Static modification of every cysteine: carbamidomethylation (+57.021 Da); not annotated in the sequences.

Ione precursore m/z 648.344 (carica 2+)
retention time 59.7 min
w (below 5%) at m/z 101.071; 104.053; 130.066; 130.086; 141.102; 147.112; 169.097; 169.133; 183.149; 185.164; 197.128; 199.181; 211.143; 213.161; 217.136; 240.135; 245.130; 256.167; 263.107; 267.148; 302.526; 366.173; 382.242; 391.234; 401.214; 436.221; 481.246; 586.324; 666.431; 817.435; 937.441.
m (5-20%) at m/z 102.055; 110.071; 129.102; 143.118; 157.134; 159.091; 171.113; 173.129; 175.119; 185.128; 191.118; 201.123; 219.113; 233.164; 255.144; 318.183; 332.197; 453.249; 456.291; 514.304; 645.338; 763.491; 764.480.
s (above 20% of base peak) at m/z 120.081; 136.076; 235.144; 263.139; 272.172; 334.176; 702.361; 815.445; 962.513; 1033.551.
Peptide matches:
* YVAFLGMLEPR - high
Monoisotopic mass: 1294.6744 Da
Bonds covered: 9 of 10
Species: Frankia alni
Measured neutral mass: 1294.673 Da
Ion assignments:
E immonium: 102.055
M immonium: 104.053
F immonium: 120.081
Y immonium: 136.076
internal VA-CO: 143.118
internal VA: 171.113
y1: 175.119
internal AF-CO: 191.118
internal AF: 219.113
a2: 235.144
b2-H2O: 245.130
y2-NH3: 255.144
b2: 263.139
y2: 272.172
internal VAF: 318.183
internal AFL: 332.197
b3: 334.176
y3: 401.214
a4: 453.249
b4: 481.246
y4: 514.304
y5: 645.338
y6: 702.361
y7: 815.445
y8: 962.513
y9: 1033.551

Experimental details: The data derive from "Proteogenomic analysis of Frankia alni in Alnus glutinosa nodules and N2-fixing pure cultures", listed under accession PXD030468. Organism(s): Frankia alni. Recorded for this sample: strain: ACN14a. Digestion: trypsin. Data were collected on Q Exactive HF.